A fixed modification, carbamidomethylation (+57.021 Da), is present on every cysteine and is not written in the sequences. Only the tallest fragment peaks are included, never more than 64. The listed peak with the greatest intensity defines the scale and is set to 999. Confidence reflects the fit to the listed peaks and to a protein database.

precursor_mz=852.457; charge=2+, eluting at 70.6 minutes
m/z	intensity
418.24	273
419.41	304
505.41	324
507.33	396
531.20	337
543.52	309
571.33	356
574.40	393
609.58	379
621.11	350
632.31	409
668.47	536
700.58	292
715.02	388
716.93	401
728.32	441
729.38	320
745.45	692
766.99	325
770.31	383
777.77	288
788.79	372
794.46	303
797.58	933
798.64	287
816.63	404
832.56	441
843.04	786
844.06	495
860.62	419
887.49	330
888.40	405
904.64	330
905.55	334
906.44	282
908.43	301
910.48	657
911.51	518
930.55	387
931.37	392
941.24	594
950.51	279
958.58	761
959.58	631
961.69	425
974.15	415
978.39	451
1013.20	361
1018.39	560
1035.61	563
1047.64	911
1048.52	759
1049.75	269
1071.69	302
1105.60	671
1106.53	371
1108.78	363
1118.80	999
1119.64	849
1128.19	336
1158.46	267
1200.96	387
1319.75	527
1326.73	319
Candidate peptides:
- VSGAGCTLAAAITAELAK (prob. 0.90)
Molecular formula: C72H126N20O25S | Calculated monoisotopic mass: 1702.8924 Da | Backbone bonds with an ion: 7 of 17 | From protein: pyridoxal kinase (H641_06870, U1FAH6) | Residues: 211-228 | Taxon: Cutibacterium granulosum
Annotation: 531.20 y5, 632.31 y6, 745.45 y7, 816.63 y8, 887.49 y9, 888.40 b10, 958.58 y10, 1071.69 y11

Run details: The sample was sourced from Cutibacterium granulosum DSM 20700. Proteins were cut into peptides with trypsin. Acquired on Orbitrap Fusion Lumos with CID. Fragment m/z values are accurate only to about 0.5.